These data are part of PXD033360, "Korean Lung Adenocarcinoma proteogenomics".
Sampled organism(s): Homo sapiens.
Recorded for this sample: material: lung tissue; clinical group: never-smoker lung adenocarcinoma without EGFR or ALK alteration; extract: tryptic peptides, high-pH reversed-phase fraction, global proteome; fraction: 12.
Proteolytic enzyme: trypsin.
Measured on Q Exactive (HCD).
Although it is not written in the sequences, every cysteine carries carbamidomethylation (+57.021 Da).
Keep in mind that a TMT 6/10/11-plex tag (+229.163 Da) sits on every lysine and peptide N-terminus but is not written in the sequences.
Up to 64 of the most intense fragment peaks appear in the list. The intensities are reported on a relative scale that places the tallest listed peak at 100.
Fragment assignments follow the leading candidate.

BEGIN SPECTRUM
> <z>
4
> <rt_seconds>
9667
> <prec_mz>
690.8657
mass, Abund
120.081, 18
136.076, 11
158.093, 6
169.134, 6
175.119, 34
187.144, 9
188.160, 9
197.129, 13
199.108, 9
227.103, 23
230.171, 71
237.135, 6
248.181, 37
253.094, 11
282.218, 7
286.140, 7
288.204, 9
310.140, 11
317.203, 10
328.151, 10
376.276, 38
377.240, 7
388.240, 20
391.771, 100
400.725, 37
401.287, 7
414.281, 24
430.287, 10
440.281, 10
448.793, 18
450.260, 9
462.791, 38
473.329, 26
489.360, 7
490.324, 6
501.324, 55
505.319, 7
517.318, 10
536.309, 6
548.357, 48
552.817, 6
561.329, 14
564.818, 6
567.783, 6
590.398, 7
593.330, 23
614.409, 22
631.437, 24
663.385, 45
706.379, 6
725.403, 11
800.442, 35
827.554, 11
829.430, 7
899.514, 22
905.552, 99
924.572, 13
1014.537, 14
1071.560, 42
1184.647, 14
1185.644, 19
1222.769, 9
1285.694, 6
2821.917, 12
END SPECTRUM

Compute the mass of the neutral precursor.
Applying (m/z − 1.00728) × 4 yields 2759.434 Da.

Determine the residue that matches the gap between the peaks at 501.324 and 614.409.
A gap of 113.085 fits leucine or isoleucine (L/I), residue mass 113.084.

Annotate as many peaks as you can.
y1 +R 175.12, y2 +L 288.20, y3 +L 401.29, y4 +F 548.36, y5 +D 663.39, y6 +H 800.44, y6^2 400.73, y7 +V 899.51, y7^2 450.26, y8 +D 1014.54, y9 +G 1071.56, y10 +L 1184.65, y11 +T 1285.69, b2 +TG 388.24, b3 +I 501.32, b4 +L 614.41, y1-NH3 158.09, b7-CH4SO 924.57, a3 473.33, internal LGD 286.14, internal PET-H2O 310.14, internal PET 328.15, imm. F 120.08, whole tag 230.17, y10 iso1 1185.64

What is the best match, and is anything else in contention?
TGILM[Oxidation]LNM[Oxidation]GGPETLGDVHDFLLR
Certainty: 90%